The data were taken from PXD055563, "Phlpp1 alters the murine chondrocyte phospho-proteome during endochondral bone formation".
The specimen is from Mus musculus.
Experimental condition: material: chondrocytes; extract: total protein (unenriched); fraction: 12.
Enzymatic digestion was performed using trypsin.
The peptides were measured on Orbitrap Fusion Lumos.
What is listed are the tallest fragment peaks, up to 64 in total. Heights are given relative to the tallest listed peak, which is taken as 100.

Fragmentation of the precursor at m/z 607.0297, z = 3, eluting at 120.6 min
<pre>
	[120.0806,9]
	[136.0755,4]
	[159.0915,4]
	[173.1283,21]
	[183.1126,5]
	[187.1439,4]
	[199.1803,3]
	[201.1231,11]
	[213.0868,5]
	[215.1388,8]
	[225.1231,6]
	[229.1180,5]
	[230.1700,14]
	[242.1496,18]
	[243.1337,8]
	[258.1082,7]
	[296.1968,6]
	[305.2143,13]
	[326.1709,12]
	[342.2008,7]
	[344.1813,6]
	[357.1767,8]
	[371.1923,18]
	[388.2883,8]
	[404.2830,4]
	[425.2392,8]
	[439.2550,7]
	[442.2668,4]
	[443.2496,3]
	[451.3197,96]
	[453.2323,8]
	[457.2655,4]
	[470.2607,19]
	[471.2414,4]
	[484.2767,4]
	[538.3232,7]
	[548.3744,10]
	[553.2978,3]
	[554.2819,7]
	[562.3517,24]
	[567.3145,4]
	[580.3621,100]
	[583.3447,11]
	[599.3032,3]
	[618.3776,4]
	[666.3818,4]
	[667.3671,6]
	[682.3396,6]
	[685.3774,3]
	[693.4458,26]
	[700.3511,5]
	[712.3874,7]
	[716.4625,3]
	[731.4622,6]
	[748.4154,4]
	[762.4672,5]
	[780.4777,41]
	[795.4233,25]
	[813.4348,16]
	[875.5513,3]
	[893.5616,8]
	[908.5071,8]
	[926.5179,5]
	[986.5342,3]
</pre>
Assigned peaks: {"y(1) +K(+304.21)": 451.3197, "y(2) +E": 580.3621, "y(3) +L": 693.4458, "y(4) +S": 780.4777, "y(5) +L": 893.5616, "b(2) +LQ": 242.1496, "b(3) +E": 371.1923, "b(4) +V": 470.2607, "b(5) +I": 583.3447, "b(6) +E": 712.3874, "b(7) +T": 813.4348, "b(8) +L": 926.5179, "y(2)-H2O": 562.3517, "y(4)-H2O": 762.4672, "y(5)-H2O": 875.5513, "b(2)-NH3": 225.1231, "b(4)-NH3": 453.2323, "b(7)-H2O": 795.4233, "b(8)-H2O": 908.5071, "a(4)": 442.2668, "internal-LS-CO": 173.1283, "internal-LS-H2O": 183.1126, "internal-TL-CO": 187.1439, "internal-LS": 201.1231, "internal-TL": 215.1388, "internal-EV": 229.1180, "internal-IE": 243.1337, "internal-QE": 258.1082, "internal-IET-H2O": 326.1709, "internal-EVI": 342.2008, "internal-IET": 344.1813, "internal-QEV": 357.1767, "internal-VIET": 443.2496, "internal-IETL": 457.2655, "internal-EVIE": 471.2414, "cleaved tag": 305.2143}
Top candidate: LQEVIETLLSLEK(+304.21)
Certainty: high
Could also be: none
PTMs: a TMTpro tag on K13
Theoretical neutral mass: 1818.0675 Da
Error: -0.1 ppm
From protein: 26S proteasome non-ATPase regulatory subunit 12 (Psmd12, Q9D8W5)
Measured neutral mass: 1818.067 Da